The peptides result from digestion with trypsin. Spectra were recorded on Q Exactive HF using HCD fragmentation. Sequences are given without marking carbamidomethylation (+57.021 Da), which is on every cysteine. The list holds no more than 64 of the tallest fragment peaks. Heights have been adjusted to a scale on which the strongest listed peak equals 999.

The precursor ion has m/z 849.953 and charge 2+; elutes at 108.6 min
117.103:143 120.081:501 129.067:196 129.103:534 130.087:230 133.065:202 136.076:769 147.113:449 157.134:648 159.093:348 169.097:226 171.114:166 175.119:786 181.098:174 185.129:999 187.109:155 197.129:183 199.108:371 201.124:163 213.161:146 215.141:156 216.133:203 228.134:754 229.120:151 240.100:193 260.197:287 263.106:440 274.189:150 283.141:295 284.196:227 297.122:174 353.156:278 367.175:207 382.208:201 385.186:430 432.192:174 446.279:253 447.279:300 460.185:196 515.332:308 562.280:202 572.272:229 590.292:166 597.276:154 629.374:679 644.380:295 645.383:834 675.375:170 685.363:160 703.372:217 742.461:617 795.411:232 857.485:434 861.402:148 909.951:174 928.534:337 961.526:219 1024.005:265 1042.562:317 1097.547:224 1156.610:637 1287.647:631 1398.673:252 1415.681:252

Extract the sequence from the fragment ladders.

Taking the precursor at m/z 849.953 with its charge of 2+, we get a neutral mass of 1697.891 Da.

With water plus a proton (19.018) as the starting point, the y ladder from the C-terminus reads:
y1 175.119: +156.101 = R
y2 274.189: +99.070 = V
y4 515.332: +241.143 = a gap that fits L/I + Q (order open)
y(n) 629.374: +114.042 = possibly N, or G + G
y(n) 742.461: +113.087 = L/I
y(n) 857.485: +115.024 = D
y(n) 928.534: +71.049 = A
y(n) 1042.562: +114.028 = N
y(n) 1156.610: +114.048 = N
y(n) 1287.647: +131.037 = M
Subtracting the last y ion from MH+: 411.25 = residues not identified by this step

b ladder (N-terminus first), start = proton (1.007):
b2 185.129: +184.122 = a gap that fits A + L/I (order open)
b3 284.196: +99.067 = V

The complement of y 1287.647 lies 128.06 from b 284.196: Q

Combined: <gap 184.122>VQMNNADL<gap 114.042><gap 241.143>VR. These steps give only the mass of each gap. Read L as L or I.

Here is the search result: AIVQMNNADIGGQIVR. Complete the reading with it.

Gap 184.122 -> AI (184.121)
Gap 114.042 -> GG (114.043)
Gap 241.143 -> QI (241.143)
Total: 1697.888 Da calculated, 1697.891 Da from the precursor.

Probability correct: 99%
Interpreted peaks:
m/z 157.134: a2
m/z 175.119: y1
m/z 185.129: b2
m/z 228.134: internal-IGG
m/z 274.189: y2
m/z 284.196: b3
m/z 515.332: y4
m/z 629.374: y6
m/z 742.461: y7
m/z 857.485: y8
m/z 928.534: y9
m/z 1042.562: y10
m/z 1156.610: y11
m/z 1287.647: y12
m/z 1398.673: y13-NH3